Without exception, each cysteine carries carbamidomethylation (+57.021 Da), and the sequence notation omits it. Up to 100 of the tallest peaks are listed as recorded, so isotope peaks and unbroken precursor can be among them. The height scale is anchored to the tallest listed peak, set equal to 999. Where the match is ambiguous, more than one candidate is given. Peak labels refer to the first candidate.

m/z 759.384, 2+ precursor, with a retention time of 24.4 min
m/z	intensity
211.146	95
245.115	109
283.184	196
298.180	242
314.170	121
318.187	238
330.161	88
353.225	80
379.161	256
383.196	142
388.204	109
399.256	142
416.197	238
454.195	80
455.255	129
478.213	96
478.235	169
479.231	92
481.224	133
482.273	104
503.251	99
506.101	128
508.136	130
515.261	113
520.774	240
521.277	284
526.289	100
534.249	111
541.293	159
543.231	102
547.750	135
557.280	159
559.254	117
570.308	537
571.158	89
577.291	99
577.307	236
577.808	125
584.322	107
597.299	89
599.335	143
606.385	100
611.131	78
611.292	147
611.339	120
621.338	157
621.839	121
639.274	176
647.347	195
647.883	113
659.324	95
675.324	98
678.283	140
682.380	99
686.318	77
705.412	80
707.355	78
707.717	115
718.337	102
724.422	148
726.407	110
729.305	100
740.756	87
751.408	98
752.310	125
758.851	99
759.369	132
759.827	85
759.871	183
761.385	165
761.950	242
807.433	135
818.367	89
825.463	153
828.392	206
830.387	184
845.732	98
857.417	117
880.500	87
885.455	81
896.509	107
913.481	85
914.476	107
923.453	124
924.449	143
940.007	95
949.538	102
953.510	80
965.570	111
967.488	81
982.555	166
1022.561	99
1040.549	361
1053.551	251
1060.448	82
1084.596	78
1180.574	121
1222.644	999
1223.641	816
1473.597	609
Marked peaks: 379.161 [y4], 478.235 [y5], 577.307 [y6], 416.197 [b4], 828.392 [b8], 1040.549 [b10], 923.453 [b9-18], 1222.644 [b12-18], 388.204 [a4], 924.449 [b9-18 13C], 1223.641 [b12-18 13C]
Candidate: AALCPVTDIVVTAGM
Assignment confidence: fairly confident, 90%
Also possible: none in contention
Explained intensity: 23% | Cleavages seen: 5 of 14 | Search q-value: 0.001

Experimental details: The sample comes from Akkermansia muciniphila ATCC BAA-835. Enzymatic digestion was performed using trypsin. MS used: timsTOF Pro.